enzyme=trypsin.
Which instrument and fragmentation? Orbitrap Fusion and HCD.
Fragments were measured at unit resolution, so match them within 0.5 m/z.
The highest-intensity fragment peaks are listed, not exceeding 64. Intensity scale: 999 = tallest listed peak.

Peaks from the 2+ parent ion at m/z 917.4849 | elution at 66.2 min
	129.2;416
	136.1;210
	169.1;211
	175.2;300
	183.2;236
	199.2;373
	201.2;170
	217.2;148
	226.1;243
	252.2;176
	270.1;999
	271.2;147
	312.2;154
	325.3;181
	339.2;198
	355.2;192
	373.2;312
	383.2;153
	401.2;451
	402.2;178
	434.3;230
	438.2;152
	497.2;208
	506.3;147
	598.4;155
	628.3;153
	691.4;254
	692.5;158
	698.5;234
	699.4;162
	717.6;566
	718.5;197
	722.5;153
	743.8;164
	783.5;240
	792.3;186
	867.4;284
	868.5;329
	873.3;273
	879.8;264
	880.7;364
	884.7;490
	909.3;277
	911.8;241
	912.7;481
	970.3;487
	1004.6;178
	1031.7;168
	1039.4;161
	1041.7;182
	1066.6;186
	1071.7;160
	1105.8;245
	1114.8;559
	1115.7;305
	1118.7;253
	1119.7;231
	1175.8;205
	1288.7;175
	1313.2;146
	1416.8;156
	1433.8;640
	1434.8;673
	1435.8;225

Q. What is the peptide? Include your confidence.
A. TPAMPFASYGLHTSLLK
Confidence: very high, 99%

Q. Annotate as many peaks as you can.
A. 129.2 y1-H2O, 136.1 Imm-Y, 199.2 b2, 252.2 b3-H2O, 270.1 b3, 355.2 y3-H2O, 373.2 y3 or a4, 383.2 b4-H2O, 401.2 b4, 628.3 b6-NH3 or b12-H2O 2+, 698.5 y6, 717.6 y13 2+, 868.5 y8, 1031.7 y9, 1118.7 y10, 1416.8 y13-NH3, 1433.8 y13, 1434.8 y13 13C